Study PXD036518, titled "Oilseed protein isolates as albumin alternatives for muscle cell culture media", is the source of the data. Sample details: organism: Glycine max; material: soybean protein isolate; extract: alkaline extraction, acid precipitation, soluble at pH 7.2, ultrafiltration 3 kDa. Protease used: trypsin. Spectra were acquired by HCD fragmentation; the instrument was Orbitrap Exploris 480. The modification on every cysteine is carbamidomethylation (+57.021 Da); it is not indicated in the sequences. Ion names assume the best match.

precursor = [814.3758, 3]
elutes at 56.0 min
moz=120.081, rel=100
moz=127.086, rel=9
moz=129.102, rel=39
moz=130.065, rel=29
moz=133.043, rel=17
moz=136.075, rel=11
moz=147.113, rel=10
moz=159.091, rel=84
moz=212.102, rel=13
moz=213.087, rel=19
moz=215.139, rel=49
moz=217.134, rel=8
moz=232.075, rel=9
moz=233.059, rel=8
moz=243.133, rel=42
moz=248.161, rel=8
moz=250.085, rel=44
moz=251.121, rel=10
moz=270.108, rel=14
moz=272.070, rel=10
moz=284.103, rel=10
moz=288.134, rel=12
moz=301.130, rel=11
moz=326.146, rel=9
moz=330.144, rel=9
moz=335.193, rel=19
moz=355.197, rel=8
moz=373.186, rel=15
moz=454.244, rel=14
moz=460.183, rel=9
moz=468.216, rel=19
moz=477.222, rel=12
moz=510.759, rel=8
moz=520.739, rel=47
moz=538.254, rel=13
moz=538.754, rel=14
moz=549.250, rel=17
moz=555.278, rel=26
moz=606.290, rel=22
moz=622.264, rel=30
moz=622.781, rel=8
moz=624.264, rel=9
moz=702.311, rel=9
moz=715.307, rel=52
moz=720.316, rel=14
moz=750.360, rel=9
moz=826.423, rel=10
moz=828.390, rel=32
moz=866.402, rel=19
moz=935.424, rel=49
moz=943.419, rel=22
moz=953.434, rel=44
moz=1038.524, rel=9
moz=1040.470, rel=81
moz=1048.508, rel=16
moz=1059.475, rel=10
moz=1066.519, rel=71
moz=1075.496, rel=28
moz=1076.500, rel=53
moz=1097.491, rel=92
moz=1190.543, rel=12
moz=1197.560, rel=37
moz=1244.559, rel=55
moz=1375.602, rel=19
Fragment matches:
mz,ion
120.081,Imm-F
1097.491,y10
1040.470,y9
1066.519,b10
1244.559,y11
715.307,y6
935.424,b9-H2O
520.739,y9²⁺
953.434,b9
129.102,y1-H2O
1197.560,b11
828.390,y7
555.278,y5
606.290,b6
943.419,y8
866.402,b8
213.087,PD internal
1375.602,y12
468.216,b9-H2O²⁺
335.193,y3
133.043,Imm-C(cam)
549.250,y10²⁺
1048.508,b10-H2O
373.186,b4-NH3
270.108,GPD internal
538.254,y5-NH3
477.222,b9²⁺
136.075,Imm-Y
147.113,y1
1038.524,a10
248.161,y2
622.781,y11²⁺
Peptide: KFGGDTPYSIMFGPDICGYSTK [99%]
Elemental formula: C110H161N25O34S2; Monoisotopic mass: 2440.1079 Da; Precursor error: -1.0 ppm; Explained intensity: 63%; Backbone bonds with an ion: 14 of 21; Observed mass: 2440.106 Da